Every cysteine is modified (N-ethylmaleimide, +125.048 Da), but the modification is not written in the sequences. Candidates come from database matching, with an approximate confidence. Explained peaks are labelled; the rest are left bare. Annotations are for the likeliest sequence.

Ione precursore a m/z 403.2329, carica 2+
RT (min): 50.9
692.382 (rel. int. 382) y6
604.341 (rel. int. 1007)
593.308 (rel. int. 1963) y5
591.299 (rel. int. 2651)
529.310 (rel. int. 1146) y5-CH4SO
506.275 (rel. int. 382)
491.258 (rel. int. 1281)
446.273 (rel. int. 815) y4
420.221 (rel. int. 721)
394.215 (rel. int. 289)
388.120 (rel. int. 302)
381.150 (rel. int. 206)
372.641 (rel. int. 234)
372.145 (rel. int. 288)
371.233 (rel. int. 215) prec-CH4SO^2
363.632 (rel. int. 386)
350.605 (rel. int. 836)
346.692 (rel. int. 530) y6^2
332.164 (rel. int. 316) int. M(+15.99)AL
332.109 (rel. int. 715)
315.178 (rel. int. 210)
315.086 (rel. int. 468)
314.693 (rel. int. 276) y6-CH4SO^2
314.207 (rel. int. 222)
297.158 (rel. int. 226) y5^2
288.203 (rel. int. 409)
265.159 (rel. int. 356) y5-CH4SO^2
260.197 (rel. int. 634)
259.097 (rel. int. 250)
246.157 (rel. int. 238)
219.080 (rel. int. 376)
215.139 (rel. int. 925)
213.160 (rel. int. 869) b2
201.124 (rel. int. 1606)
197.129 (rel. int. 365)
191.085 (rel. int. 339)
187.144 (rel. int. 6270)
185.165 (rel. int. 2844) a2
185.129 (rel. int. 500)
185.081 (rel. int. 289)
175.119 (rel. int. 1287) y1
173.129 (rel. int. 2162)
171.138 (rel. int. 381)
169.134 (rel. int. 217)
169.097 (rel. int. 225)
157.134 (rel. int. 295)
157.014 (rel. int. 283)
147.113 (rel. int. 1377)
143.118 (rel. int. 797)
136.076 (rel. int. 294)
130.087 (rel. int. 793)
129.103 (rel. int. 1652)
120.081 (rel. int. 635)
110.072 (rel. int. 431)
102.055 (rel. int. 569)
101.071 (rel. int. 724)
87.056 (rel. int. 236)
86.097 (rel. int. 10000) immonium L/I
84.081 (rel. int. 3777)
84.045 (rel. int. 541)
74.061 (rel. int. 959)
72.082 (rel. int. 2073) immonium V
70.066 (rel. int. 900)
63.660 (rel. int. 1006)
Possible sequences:
#1 IVM(+15.99)ALSR	medium, 65%
#2 IVSAM(+15.99)LR	very low, 30%
The fragments do not clearly separate these candidates.
Neutral mass: 804.451 Da

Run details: The sample is from Drosophila melanogaster. Sample conditions: strain: S2R+; material: cells; genotype: control knockdown (lacZ dsRNA). Enzymatic digestion was performed using trypsin. Tandem mass spectra were obtained on Q Exactive Plus by means of HCD fragmentation.